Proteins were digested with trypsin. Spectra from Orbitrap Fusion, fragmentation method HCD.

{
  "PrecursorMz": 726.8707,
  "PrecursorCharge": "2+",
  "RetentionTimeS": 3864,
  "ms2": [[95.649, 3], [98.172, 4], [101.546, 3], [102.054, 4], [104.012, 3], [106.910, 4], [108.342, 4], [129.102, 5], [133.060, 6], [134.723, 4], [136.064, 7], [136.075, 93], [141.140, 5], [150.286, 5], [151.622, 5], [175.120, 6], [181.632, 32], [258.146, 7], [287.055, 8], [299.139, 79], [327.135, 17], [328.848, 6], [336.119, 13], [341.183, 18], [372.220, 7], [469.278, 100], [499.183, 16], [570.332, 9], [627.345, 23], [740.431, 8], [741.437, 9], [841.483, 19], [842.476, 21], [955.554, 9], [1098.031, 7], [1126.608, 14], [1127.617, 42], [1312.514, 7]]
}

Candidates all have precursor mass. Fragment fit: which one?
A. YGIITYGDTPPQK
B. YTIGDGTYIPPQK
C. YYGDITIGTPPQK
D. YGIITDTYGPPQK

C (YYGDITIGTPPQK). Matched b and y ions by option: 3 for A, 2 for B, 9 for C and 2 for D.

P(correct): 99%
Labelled peaks: 372.220 y3, 469.278 y4, 570.332 y5, 627.345 y6, 740.431 y7, 841.483 y8, 1126.608 y11, 327.135 b2, 499.183 b4, 129.102 y1-H2O, 258.146 y2-NH3, 299.139 a2, 336.119 internal YGD, 136.075 immonium Y